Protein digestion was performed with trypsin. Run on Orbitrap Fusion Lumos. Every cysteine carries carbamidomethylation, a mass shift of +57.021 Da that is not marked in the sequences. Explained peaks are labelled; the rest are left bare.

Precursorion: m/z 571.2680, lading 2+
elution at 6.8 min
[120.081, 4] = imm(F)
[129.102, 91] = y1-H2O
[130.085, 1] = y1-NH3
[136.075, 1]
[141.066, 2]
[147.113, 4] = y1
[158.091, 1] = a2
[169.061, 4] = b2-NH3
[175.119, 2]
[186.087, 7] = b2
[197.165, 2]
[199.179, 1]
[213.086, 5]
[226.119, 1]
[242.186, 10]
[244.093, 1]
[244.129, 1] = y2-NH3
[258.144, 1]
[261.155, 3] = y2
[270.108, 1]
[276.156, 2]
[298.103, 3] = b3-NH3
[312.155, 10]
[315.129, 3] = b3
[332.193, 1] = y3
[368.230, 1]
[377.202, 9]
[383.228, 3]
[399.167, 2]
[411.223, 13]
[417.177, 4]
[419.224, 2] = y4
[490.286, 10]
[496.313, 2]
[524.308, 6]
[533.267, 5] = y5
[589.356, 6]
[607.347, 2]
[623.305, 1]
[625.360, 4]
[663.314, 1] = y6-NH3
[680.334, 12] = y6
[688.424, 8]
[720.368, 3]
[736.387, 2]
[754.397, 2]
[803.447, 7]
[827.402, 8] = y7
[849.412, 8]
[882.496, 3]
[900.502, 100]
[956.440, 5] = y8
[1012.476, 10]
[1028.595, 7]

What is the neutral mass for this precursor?
Take the m/z, subtract 1.00728, multiply what remains by 2, and you get 1140.521 Da.

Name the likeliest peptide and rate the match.
ANEFFNSANK
Confidence: 99%
Next best: none in contention

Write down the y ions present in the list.
y1, y2, y3, y4, y5, y6, y7 and y8.